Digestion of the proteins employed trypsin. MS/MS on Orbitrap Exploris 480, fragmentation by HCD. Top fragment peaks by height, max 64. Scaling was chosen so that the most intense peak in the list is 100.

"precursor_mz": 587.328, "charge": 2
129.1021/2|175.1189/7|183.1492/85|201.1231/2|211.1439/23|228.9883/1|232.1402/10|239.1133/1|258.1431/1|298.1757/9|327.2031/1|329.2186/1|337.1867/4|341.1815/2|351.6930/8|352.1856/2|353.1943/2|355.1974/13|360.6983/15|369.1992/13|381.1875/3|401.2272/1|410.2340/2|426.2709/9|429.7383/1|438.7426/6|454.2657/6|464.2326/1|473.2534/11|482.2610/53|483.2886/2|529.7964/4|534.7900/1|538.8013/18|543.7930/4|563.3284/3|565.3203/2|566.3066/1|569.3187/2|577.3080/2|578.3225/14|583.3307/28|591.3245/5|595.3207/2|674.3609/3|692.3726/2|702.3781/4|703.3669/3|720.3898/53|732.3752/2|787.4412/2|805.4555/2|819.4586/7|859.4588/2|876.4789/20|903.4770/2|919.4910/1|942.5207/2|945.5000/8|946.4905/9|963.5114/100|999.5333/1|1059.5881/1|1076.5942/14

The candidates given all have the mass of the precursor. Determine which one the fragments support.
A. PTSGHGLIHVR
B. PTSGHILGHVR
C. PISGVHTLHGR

C, i.e. PISGVHTLHGR. b and y ion matches: 4 for A, 4 for B and 23 for C.

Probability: 0.99
Annotated peaks: 175.12: y1+, 183.15: a2+, 201.12: internal IS, 211.14: b2+, 232.14: y2+, 239.11: internal HT, 258.14: internal ISG, 298.18: b3+, 327.20: a4+, 337.19: b4-H2O+, 351.69: y6-H2O++, 352.19: y6-NH3++, 355.20: b4+, 360.70: y6++, 369.20: y3+, 381.19: internal SGVH, 401.23: y7-H2O++, 410.23: y7++, 426.27: a5+, 429.74: y8-H2O++, 438.74: y8++, 454.27: b5+, 473.25: y9-H2O++, 482.26: y9++, 529.80: y10-H2O++, 538.80: y10++, 563.33: a6+, 565.32: y5-H2O+, 566.31: y5-NH3+, 578.32: parent-H2O++, 583.33: y5+, 591.32: b6+, 674.36: b7-H2O+, 692.37: b7+, 702.38: y6-H2O+, 703.37: y6-NH3+, 720.39: y6+, 787.44: b8-H2O+, 805.46: b8+, 819.46: y7+, 859.46: y8-NH3+, 876.48: y8+, 942.52: b9+, 945.50: y9-H2O+, 946.49: y9-NH3+, 963.51: y9+, 999.53: b10+, 1076.59: y10+